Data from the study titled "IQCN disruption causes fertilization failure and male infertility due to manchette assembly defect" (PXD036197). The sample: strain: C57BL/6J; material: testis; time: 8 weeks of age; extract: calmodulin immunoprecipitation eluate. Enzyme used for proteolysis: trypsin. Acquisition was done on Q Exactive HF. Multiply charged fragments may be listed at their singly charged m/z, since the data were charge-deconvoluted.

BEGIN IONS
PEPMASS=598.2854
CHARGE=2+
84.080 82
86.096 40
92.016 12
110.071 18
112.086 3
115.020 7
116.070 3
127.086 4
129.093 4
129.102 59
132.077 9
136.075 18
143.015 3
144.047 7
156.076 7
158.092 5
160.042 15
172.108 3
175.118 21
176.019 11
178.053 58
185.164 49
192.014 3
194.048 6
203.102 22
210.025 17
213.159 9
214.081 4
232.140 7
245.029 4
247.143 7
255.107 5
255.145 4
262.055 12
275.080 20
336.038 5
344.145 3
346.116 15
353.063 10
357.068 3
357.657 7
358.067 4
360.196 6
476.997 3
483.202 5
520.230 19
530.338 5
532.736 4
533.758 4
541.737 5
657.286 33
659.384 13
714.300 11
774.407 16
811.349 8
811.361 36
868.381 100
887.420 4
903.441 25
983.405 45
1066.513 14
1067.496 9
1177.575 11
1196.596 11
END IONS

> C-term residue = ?
That is arginine (R).

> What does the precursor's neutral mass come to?
From (m/z − 1.00728) × 2 we get 1194.556 Da.

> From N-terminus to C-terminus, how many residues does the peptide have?
Its length is 11 residues.

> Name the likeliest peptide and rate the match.
LVDGPGHC[Carbamidomethyl]QGR (prob. 0.99)

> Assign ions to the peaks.
y1 175.118 | y2 232.140 | y3 360.196 | y4 520.230 | y5 657.286 | y6 714.300 | y6++ 357.657 | y7 811.361 | y8 868.381 | y9 983.405 | y10++ 541.737 | b2 213.159 | y1-NH3 158.092 | y9-H2O++ 483.202 | y10-H2O++ 532.736 | a2 185.164 | int. C[Carbamidomethyl]QG 346.116 | imm(L/I) 86.096 | imm(H) 110.071 | imm(R-NH3) 112.086

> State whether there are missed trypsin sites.
It has none.

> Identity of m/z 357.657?
Ion: y6++. m/z: 357.657. Corresponds to the last 6 residues (GHCQGR), charge 2+.